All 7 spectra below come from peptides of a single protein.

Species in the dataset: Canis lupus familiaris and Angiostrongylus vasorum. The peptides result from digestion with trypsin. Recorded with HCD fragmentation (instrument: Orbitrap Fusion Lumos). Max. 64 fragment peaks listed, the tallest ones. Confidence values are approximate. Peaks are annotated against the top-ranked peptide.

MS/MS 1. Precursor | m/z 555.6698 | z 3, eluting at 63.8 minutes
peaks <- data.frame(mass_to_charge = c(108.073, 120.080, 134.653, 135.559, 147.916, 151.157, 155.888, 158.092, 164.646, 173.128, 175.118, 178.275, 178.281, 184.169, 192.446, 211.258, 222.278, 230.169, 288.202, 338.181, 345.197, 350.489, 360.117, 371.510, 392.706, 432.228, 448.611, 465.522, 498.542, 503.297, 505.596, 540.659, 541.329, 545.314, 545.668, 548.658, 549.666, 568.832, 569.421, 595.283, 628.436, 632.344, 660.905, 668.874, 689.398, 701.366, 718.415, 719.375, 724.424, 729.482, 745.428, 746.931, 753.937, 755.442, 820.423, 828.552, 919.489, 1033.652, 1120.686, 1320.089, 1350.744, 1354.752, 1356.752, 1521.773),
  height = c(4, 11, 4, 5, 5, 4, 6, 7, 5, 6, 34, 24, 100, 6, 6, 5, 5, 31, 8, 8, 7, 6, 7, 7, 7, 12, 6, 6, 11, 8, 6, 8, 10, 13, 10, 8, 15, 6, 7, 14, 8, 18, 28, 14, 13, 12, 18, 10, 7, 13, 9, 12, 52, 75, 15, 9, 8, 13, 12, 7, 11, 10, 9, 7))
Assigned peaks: {"y1": 175.118, "y2": 288.202, "y7": 1033.652, "y8": 1120.686, "y10(2+)": 660.905, "b1": 345.197, "b2": 432.228, "b3": 545.314, "b4": 632.344, "b5": 719.375, "b6": 820.423, "b7": 919.489, "b9(2+)": 689.398, "y1-NH3": 158.092, "y3-NH3": 628.436, "y4-NH3": 729.482, "y5-NH3": 828.552, "b5-H2O": 701.366, "precursor-H2O(3+)": 549.666, "tag ion": 230.169}
Top hit: [TMT6plex]-DSLSSTVTK[TMT6plex]LR - 99%

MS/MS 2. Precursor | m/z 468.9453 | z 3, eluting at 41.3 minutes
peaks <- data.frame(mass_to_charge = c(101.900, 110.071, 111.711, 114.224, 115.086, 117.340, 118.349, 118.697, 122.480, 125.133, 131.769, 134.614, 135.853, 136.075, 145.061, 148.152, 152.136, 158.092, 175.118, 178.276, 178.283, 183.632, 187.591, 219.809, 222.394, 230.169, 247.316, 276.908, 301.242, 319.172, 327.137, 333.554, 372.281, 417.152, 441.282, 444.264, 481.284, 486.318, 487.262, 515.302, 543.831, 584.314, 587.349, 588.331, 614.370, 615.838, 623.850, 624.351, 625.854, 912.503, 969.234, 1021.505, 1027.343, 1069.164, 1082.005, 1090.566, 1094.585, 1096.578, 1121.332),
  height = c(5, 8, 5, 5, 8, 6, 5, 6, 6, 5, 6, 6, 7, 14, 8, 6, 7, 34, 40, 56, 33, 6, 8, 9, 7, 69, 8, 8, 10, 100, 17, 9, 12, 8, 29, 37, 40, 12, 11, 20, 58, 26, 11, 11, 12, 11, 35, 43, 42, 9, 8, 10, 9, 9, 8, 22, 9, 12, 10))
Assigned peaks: {"y1": 175.118, "y3": 319.172, "y7(2+)": 481.284, "b2": 444.264, "b3": 515.302, "b4": 614.370, "b5(2+)": 486.318, "b6(2+)": 543.831, "b7(2+)": 587.349, "y1-NH3": 158.092, "a1": 301.242, "tag ion": 230.169}
Top hit: [TMT6plex]-VDAVK[TMT6plex]DSGR - 99%

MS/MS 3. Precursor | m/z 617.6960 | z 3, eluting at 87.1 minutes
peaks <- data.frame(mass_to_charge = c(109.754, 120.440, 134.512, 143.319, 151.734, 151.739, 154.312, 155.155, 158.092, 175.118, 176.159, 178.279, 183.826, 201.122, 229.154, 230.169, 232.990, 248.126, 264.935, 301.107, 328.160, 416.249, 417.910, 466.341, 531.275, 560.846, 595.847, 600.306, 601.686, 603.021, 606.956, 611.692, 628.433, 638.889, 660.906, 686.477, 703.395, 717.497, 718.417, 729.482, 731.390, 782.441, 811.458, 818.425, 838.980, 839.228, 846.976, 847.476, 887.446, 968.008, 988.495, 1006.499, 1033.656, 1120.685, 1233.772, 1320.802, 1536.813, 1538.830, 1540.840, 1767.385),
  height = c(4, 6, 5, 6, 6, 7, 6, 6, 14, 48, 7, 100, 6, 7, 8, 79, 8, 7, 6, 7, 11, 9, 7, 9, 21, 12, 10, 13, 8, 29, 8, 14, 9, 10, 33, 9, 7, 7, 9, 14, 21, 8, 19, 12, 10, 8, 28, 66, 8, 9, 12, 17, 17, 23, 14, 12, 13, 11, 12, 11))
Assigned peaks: {"y1": 175.118, "y7": 1033.656, "y8": 1120.685, "y8(2+)": 560.846, "y9": 1233.772, "y10": 1320.802, "y10(2+)": 660.906, "y11(2+)": 718.417, "b1": 416.249, "b2": 531.275, "b4": 731.390, "b5": 818.425, "b7": 1006.499, "b10(2+)": 782.441, "b11(2+)": 838.980, "y1-NH3": 158.092, "y3-NH3": 628.433, "y4-NH3": 729.482, "b6-H2O": 887.446, "b7-H2O": 988.495, "a4": 703.395, "precursor-H2O(3+)": 611.692, "tag ion": 230.169}
Top hit: [TMT6plex]-WDSLSSTVTK[TMT6plex]LR - 99%

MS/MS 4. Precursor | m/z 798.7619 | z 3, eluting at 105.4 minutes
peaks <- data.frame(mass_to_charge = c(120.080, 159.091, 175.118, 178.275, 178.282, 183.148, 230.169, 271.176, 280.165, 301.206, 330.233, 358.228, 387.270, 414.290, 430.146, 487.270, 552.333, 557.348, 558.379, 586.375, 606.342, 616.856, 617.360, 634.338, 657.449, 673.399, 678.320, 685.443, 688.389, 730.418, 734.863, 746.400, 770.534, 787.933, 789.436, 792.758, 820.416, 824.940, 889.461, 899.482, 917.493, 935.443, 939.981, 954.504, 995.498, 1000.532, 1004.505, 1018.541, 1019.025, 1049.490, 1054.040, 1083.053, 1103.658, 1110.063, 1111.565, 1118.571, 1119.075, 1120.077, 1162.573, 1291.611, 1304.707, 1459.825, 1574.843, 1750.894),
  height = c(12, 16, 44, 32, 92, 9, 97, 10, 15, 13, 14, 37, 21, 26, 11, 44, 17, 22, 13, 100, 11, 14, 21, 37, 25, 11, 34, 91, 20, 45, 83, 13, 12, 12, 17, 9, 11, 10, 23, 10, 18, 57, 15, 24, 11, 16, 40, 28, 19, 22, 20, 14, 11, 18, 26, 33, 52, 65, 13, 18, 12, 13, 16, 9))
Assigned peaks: {"y1": 175.118, "y3": 387.270, "y5": 617.360, "y6": 746.400, "y7": 1103.658, "y7(2+)": 552.333, "y8(2+)": 616.856, "y9(2+)": 673.399, "y10": 1459.825, "y10(2+)": 730.418, "y11": 1574.843, "y11(2+)": 787.933, "y13(2+)": 954.504, "y14(2+)": 1019.025, "b1": 358.228, "b2": 487.270, "b3": 634.338, "b4": 820.416, "b5": 935.443, "b6": 1049.490, "b7": 1162.573, "b8": 1291.611, "b9(2+)": 824.940, "b10(2+)": 889.461, "b11(2+)": 939.981, "b12(2+)": 1004.505, "b13(2+)": 1054.040, "y2-NH3": 271.176, "b12-H2O(2+)": 995.498, "a1": 330.233, "a3": 606.342, "precursor-H2O(3+)": 792.758, "immonium F": 120.080, "immonium W": 159.091, "tag ion": 230.169}
Top hit: [TMT6plex]-QEFWDNLEK[TMT6plex]ETEVLR - 99%

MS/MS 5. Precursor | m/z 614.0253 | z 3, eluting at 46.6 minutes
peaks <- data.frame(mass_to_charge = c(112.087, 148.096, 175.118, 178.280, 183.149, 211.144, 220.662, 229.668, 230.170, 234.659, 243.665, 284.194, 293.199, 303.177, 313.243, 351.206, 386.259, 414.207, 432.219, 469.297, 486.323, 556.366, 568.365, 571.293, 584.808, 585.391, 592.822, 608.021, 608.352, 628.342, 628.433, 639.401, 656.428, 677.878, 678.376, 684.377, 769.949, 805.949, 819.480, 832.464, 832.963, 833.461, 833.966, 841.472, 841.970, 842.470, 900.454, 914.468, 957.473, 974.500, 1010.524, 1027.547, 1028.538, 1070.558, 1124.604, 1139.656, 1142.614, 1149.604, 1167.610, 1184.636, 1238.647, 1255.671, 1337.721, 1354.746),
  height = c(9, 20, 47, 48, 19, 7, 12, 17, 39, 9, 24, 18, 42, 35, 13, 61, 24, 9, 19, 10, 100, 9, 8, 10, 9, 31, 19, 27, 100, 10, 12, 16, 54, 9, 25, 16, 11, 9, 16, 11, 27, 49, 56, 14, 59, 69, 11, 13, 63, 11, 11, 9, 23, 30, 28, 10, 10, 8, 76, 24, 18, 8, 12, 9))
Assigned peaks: {"y1": 175.118, "y3": 303.177, "y4": 432.219, "y6(2+)": 351.206, "y9": 974.500, "y11": 1184.636, "y11(2+)": 592.822, "y12": 1255.671, "y12(2+)": 628.342, "y13": 1354.746, "y13(2+)": 677.878, "b2": 486.323, "b2(2+)": 243.665, "b3": 585.391, "b3(2+)": 293.199, "b4": 656.428, "b9": 1139.656, "y4-H2O": 414.207, "y5-NH3": 571.293, "y6-NH3": 684.377, "y8-NH3": 900.454, "y9-NH3": 957.473, "y10-NH3": 1070.558, "y11-NH3": 1167.610, "y12-NH3": 1238.647, "y13-NH3": 1337.721, "b2-NH3": 469.297, "b2-H2O(2+)": 234.659, "b3-NH3": 568.365, "b3-H2O(2+)": 284.194, "b4-NH3": 639.401, "a4": 628.433, "precursor-H2O(3+)": 608.021, "precursor-NH3(3+)": 608.352, "int. PL-CO": 183.149, "int. PL": 211.144, "immonium R-NH3": 112.087, "tag ion": 230.170}
Top hit: QK[TMT6plex]VAPLGSELREGAR - 99%

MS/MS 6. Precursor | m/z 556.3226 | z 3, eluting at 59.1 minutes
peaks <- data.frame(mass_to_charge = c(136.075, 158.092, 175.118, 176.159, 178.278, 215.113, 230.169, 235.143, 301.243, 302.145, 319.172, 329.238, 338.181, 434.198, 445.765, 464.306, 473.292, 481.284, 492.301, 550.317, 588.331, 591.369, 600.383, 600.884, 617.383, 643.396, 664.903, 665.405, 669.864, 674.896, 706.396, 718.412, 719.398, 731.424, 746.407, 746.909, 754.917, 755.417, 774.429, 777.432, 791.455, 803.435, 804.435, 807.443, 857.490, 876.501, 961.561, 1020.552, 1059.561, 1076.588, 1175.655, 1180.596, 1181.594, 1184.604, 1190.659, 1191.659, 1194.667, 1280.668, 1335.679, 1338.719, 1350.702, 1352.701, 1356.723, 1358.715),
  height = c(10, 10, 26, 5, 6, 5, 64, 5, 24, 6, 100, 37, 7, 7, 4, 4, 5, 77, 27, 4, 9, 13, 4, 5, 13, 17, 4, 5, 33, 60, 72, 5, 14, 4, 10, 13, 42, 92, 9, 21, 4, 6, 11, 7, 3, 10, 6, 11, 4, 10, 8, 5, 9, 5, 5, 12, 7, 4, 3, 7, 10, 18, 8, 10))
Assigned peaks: {"y1": 175.118, "y3": 319.172, "y4": 434.198, "y5": 791.455, "y6(2+)": 445.765, "y7": 961.561, "y7(2+)": 481.284, "y8": 1076.588, "y9": 1175.655, "y9(2+)": 588.331, "y10": 1338.719, "y10(2+)": 669.864, "b1": 329.238, "b2": 492.301, "b3": 591.369, "b4": 706.396, "b5": 777.432, "b6": 876.501, "b7(2+)": 617.383, "b8(2+)": 674.896, "b9(2+)": 718.412, "y1-NH3": 158.092, "y2-NH3": 215.113, "y3-NH3": 302.145, "y5-NH3": 774.429, "y8-NH3": 1059.561, "a1": 301.243, "a2": 464.306, "precursor-H2O(3+)": 550.317, "int. K[TMT6plex]D": 473.292, "int. DAVK[TMT6plex]": 643.396, "immonium Y": 136.075, "tag ion": 230.169}
Top hit: [TMT6plex]-VYVDAVK[TMT6plex]DSGR - 99%

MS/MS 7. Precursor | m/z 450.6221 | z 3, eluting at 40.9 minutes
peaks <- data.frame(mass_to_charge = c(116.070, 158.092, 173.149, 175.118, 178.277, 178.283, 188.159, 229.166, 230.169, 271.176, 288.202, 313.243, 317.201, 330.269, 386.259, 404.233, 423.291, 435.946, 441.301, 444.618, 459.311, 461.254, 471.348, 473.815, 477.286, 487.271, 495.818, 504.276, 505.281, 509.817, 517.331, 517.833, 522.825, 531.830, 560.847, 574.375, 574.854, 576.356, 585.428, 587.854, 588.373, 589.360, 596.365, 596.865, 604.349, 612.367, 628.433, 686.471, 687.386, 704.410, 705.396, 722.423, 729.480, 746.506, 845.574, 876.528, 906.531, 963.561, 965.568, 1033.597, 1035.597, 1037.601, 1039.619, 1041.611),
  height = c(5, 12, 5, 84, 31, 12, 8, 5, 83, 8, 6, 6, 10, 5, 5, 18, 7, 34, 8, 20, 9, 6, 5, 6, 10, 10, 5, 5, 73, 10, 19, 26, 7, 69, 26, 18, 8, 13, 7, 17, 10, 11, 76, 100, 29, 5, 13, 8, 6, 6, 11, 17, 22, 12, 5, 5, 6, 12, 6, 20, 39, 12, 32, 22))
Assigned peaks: {"y1": 175.118, "y2": 288.202, "y4": 746.506, "y5": 845.574, "y5(2+)": 423.291, "y6(2+)": 473.815, "y7(2+)": 517.331, "b1": 317.201, "b2": 404.233, "b3": 505.281, "b4": 604.349, "b5": 705.396, "b6(2+)": 531.830, "b7(2+)": 588.373, "y1-NH3": 158.092, "y2-NH3": 271.176, "y3-NH3": 628.433, "y4-NH3": 729.480, "b3-H2O": 487.271, "b5-H2O": 687.386, "b6-H2O(2+)": 522.825, "a3": 477.286, "a4": 576.356, "precursor-H2O(3+)": 444.618, "tag ion": 230.169}
Top hit: [TMT6plex]-SSTVTK[TMT6plex]LR - 99%

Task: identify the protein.
Apolipoprotein A-I (APOA1, P02648, Canis lupus).

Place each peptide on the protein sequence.
VYVDAVKDSGR (40-50), VDAVKDSGR (42-50), WDSLSSTVTKLR (73-84), DSLSSTVTKLR (74-84), SSTVTKLR (77-84), QEFWDNLEKETEVLR (92-106), QKVAPLGSELREGAR (140-154).

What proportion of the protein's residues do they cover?
20%, that is 53 of 266 residues.